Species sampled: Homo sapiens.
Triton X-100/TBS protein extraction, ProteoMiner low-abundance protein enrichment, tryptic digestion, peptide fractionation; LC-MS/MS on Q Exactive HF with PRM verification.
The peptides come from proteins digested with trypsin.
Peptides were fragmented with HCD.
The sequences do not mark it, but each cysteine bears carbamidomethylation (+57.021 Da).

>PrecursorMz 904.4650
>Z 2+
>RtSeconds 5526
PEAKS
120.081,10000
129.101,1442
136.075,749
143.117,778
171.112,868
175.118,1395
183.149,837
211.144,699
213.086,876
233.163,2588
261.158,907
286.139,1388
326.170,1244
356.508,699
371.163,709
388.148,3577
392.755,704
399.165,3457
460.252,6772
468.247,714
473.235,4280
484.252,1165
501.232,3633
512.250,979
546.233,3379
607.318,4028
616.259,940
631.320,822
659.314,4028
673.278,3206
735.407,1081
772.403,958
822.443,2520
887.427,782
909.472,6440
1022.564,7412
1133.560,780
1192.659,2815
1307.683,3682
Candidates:
- [Gln->pyro-Glu]-QEFIDGILSSKFPTSR (99%)
PTMs: cyclisation to pyroglutamate on the N-terminus; Precursor error: +0.1 ppm; Intensity explained: 74%; Backbone bonds with an ion: 11 of 15; Source protein: Dystonin (DST, Q03001); Species: Homo sapiens; Precursor neutral mass: 1806.915 Da
Labelled peaks: 175.118: y1, 460.252: y4, 607.318: y5, 735.407: y6, 822.443: y7, 909.472: y8, 1022.564: y9, 1192.659: y11, 1307.683: y12, 388.148: b3, 501.232: b4, 616.259: b5, 673.278: b6, 213.086: a2, 473.235: a4, 143.117: internal GI-CO, 171.112: internal GI, 233.163: internal FI-CO, 261.158: internal FI, 286.139: internal IDG, 120.081: Imm-F